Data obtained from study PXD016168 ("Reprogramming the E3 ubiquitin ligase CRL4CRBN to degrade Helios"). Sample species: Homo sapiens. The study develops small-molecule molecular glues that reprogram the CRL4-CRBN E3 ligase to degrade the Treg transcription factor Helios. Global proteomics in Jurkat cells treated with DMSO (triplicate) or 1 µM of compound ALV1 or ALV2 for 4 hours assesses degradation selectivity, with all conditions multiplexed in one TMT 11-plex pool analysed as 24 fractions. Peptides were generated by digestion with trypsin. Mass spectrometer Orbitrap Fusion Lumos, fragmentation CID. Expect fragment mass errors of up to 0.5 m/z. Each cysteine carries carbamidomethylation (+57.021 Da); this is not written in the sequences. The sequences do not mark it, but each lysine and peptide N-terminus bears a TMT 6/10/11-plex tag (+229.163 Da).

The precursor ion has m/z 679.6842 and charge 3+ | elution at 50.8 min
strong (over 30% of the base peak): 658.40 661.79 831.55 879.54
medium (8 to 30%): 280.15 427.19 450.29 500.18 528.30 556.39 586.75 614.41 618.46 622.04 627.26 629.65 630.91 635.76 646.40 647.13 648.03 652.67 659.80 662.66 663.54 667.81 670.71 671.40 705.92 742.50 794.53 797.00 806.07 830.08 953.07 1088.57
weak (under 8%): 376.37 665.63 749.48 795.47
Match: LGTIQSGSTTQFHAGM(+15.99)R 90%
Mods: oxidation on M16 | Chemical formula: C83[13C]4H142N25[15N]O28S | Error: -0.2 ppm | Bond coverage: 5 of 16 | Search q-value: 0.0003 | Taxon: Homo sapiens | Neutral mass: 2036.031 Da | Order not fixed by the main ion series: L1-I4, S6-Q11, F12-H13, G15-R17
Fragment matches: b13++ (794.53) | b14++ (830.08) | b4+ (614.41) | b11++ (652.67) | b5+ (742.50) | y4+ (450.29)